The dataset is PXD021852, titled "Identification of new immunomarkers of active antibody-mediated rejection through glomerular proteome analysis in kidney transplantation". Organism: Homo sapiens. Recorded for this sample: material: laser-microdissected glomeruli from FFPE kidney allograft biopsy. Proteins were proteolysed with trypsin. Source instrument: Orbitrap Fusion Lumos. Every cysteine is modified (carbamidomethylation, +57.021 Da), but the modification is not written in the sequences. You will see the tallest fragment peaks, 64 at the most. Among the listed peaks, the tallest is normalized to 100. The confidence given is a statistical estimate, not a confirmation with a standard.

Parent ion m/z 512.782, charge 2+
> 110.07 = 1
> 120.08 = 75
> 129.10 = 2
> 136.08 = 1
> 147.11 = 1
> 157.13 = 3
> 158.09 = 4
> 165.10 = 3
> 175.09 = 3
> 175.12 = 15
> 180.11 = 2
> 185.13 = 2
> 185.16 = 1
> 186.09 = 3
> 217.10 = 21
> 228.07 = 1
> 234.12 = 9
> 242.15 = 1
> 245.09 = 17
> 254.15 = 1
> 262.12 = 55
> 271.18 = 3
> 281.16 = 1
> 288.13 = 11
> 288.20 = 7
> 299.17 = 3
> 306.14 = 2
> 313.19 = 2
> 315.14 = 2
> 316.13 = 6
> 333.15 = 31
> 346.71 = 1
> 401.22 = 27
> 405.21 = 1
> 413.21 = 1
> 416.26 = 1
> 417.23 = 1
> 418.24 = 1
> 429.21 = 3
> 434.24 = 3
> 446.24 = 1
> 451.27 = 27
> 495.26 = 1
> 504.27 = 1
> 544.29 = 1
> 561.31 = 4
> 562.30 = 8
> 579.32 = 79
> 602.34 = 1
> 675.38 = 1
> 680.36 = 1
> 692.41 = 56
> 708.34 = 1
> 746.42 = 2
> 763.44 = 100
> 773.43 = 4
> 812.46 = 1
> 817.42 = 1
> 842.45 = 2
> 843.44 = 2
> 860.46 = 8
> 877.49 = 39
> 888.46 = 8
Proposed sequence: FNALQYLR (secure, 99%)
Modified residues: none
Elemental formula: C48H73N13O12
Calculated mass: 1023.5502 Da
Share of listed intensity explained: 85%
Backbone bonds with an ion: 7 of 7
Protein match: Lumican (LUM, P51884)
Species: Homo sapiens
Observed mass: 1023.549 Da
Order not fixed by the main ion series: none
Matched peaks: imm. F = 120.08, imm. Y = 136.08, int AL-CO = 157.13, y1-NH3 = 158.09, y1 = 175.12, int AL = 185.13, int NA = 186.09, a2 = 234.12, int LQ = 242.15, b2-NH3 = 245.09, b2 = 262.12, y2-NH3 = 271.18, y2 = 288.20, int NAL = 299.17, int ALQ = 313.19, b3-H2O = 315.14, b3-NH3 = 316.13, b3 = 333.15, y5 2+ = 346.71, int LQY = 405.21, a4 = 418.24, b4-NH3 = 429.21, y3-NH3 = 434.24, b4 = 446.24, y3 = 451.27, p-NH3 2+ = 504.27, y4-H2O = 561.31, y4-NH3 = 562.30, y4 = 579.32, y5-NH3 = 675.38, y5 = 692.41, y6-NH3 = 746.42, y6 = 763.44, y7-NH3 = 860.46, y7 = 877.49